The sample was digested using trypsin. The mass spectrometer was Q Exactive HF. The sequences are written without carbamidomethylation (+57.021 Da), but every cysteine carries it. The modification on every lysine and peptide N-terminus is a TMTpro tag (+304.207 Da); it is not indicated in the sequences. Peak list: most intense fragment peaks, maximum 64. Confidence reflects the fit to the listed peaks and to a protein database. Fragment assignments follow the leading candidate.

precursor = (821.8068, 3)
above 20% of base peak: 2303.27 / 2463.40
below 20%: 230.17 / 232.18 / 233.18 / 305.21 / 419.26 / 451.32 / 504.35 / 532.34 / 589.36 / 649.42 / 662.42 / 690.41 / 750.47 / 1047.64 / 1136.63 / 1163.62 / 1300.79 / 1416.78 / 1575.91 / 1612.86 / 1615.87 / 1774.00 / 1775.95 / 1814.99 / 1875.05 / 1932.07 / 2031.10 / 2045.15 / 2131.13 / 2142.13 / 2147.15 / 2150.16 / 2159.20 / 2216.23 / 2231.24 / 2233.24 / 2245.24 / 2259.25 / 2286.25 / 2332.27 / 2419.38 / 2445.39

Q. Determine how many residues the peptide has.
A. It contains 18 residues.

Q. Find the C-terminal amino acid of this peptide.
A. It is lysine (K).

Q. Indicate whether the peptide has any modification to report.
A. Modifications to report: none.

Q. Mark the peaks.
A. y1 451.32; y3 649.42; y4 750.47; y7 1047.64; y9 1300.79; y12 1575.91; y14 1774.00; y15 1875.05; y16 1932.07; y17 2045.15; b1 419.26; b2 532.34; b3 589.36; b4 690.41; b9 1163.62; b11 1416.78; b15 1814.99; a2 504.35; a4 662.42; p 2463.40; cleaved tag 305.21

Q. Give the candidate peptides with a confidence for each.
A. NLGTPTSSTPRPSITPTK
Match probability: 99%